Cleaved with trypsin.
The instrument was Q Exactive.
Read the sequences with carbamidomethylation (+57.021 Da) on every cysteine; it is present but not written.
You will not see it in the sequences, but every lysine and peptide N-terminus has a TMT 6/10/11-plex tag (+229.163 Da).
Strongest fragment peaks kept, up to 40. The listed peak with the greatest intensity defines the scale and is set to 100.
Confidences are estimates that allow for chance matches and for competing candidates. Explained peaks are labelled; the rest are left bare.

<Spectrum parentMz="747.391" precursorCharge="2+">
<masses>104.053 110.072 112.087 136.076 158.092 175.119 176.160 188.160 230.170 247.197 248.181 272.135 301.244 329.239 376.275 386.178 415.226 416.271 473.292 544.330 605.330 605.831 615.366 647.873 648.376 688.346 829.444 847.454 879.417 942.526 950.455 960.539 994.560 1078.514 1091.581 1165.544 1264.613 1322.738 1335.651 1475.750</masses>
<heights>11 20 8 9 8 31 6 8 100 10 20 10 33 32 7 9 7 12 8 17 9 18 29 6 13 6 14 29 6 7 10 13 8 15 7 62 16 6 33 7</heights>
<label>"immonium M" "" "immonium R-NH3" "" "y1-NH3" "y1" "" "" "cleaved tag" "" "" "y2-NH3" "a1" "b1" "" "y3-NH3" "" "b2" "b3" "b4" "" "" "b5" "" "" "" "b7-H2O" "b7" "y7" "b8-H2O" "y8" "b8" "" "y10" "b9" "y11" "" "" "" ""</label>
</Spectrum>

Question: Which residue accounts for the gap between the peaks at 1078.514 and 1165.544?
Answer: The residue mass of serine (S) is 87.032, which matches the gap of 87.030.

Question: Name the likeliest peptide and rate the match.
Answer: VSGAAMTLMNNR - very strong, 99%

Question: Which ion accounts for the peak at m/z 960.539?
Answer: m/z: 960.539 | Ion: b8 | Description: the first 8 residues (VSGAAMTL), charge 1+

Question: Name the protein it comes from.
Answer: Lipoate--protein ligase 2 (SAV0327, A0A0H3JX98), residues 137 to 148.

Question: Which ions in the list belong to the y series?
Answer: y1, y7, y8, y10 and y11.

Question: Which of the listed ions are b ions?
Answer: b1, b2, b3, b4, b5, b7, b8 and b9.